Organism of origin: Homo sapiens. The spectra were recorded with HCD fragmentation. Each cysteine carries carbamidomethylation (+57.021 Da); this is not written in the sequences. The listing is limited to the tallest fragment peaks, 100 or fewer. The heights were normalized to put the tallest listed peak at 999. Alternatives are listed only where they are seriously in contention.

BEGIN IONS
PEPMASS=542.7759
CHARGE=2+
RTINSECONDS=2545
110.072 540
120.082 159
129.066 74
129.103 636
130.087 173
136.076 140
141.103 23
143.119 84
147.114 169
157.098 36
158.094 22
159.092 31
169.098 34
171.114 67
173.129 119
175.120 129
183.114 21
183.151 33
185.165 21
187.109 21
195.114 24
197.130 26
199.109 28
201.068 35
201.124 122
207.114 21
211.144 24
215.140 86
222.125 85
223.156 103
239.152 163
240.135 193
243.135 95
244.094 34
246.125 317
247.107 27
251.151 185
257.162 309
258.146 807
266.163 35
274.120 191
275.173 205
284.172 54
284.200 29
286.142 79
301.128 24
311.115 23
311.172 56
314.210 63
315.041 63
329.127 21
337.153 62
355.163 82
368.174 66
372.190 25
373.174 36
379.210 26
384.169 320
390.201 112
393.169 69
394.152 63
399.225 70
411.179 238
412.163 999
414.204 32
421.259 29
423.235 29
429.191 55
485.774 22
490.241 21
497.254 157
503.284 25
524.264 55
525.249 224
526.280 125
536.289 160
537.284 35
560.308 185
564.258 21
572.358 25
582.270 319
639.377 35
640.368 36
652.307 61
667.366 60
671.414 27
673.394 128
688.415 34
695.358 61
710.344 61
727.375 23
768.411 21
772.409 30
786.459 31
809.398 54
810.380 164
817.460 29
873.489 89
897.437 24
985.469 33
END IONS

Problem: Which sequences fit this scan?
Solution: (pyro)-QYHLGLDQK
Confidence: confident, 99%
Alternative assignments: none in contention

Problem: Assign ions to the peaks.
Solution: 110.072 imm. H | 129.103 y1-H2O | 130.087 y1-NH3 | 136.076 imm. Y | 143.119 int LG-CO | 147.114 y1 | 171.114 int LG | 223.156 int HL-CO | 244.094 int DQ | 247.107 a2 | 251.151 int HL | 257.162 y2-H2O | 258.146 y2-NH3 | 275.173 y2 | 284.200 int LGL | 286.142 int GLD | 372.190 y3-H2O | 373.174 y3-NH3 | 384.169 a3 | 390.201 y3 | 394.152 b3-H2O | 399.225 int LGLD | 412.163 b3 | 414.204 int GLDQ | 421.259 int HLGL | 497.254 a4 | 503.284 y4 | 525.249 b4 | 560.308 y5 | 564.258 b5-H2O | 582.270 b5 | 673.394 y6 | 695.358 b6 | 810.380 b7

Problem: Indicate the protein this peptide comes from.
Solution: Beta-glucuronidase (GUSB, P08236), residues 568 to 576.